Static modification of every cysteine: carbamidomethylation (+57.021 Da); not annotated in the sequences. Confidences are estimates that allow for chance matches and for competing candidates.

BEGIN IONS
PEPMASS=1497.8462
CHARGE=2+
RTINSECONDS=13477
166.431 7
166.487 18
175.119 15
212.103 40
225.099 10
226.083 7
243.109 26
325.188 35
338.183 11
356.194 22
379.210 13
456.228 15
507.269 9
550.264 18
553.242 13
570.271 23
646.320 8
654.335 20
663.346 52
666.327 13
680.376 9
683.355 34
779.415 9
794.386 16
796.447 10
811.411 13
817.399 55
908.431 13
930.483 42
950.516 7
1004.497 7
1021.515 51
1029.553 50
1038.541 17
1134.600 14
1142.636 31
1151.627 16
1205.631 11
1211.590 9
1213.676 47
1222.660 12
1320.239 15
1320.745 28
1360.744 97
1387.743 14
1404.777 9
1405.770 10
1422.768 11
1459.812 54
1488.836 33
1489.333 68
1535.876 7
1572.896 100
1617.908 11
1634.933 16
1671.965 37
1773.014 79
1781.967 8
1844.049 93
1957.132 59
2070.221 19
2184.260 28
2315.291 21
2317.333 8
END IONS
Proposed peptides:
1. QNLPNLMNLLATVLVFAIVIYFQGFR - near certain, 99%
Calculated mass: 2993.6565 Da | Mass error: +7.1 ppm | Backbone bonds with an ion: 21 of 25 | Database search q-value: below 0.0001 | Organism: Bombyx mori | Order not shown by the fragments: Q1-N2, P4-L6, G24-F25
Peak identities:
mz,ion
175.119,y1
212.103,PN internal
225.099,b2-H2O
226.083,b2-NH3
243.109,b2
325.188,NLP internal
338.183,b3-H2O
356.194,b3
379.210,y3
456.228,PNLM internal
507.269,y4
550.264,b5-NH3
570.271,PNLMN internal
654.335,y5
663.346,b6-NH3
680.376,b6
683.355,PNLMNL internal
794.386,b7-NH3
811.411,b7
817.399,y6
908.431,b8-NH3
930.483,y7
1021.515,b9-NH3
1029.553,y8
1038.541,b9
1134.600,b10-NH3
1142.636,y9
1151.627,b10
1205.631,b11-NH3
1213.676,y10
1222.660,b11
1320.239,y23(2+)
1320.745,y23(2+) 13C
1360.744,y11
1404.777,b13-H2O
1405.770,b13-H2O 13C
1422.768,b13
1459.812,y12
1488.836,precursor-H2O(2+)
1489.333,precursor-NH3(2+)
1535.876,b14
1572.896,y13
1617.908,b15-NH3
1634.933,b15
1671.965,y14
1773.014,y15
1844.049,y16
1957.132,y17
2070.221,y18
2184.260,y19
2315.291,y20

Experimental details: The sample comes from Bombyx mori. Sample details: extract: HILIC glycopeptide enrichment, trypsin in-solution digest. The peptides come from proteins digested with trypsin. Note that the data were acquired on Q Exactive HF with HCD fragmentation.